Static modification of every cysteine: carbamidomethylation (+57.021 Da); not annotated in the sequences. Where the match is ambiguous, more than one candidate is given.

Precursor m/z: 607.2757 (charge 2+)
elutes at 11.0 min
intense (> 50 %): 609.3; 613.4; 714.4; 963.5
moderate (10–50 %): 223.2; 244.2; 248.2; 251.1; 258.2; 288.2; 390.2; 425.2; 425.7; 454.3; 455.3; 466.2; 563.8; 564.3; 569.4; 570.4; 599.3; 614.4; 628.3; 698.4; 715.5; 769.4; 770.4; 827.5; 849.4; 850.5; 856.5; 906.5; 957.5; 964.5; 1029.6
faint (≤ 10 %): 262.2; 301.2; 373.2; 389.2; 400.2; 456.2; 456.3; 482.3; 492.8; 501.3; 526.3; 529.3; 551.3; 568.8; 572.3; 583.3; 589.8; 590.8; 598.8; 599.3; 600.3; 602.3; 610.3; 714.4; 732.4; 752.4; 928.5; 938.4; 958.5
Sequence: SYGGPFTNNEK - 99%
Modifications: none
Theoretical neutral mass: 1212.5411 Da
Share of listed intensity explained: 37%
Bonds covered: 8 of 10
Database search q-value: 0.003
Protein's organism: Saccharomyces cerevisiae
Measured neutral mass: 1212.537 Da
Residues whose order the peaks leave open: T7-N8, E10-K11
Marked peaks: 223.2: a2, 251.1: b2, 258.2: y2-H2O, 373.2: y3-NH3, 390.2: y3, 425.2: y7++, 482.3: y9++, 563.8: y10++, 609.3: b6, 610.3: b6 iso1, 752.4: y6, 849.4: y7, 850.5: y7 iso1, 906.5: y8, 938.4: b9, 963.5: y9, 964.5: y9 iso1

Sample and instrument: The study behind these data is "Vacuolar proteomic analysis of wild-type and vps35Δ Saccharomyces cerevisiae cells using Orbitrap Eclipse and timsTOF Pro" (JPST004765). Sampled organism(s): Saccharomyces cerevisiae. Experimental condition: strain: BY4741; material: isolated vacuoles; genotype: vps35 deletion; time: stationary phase. Enzyme: trypsin. The fragment scans are low resolution (about ±0.5 m/z).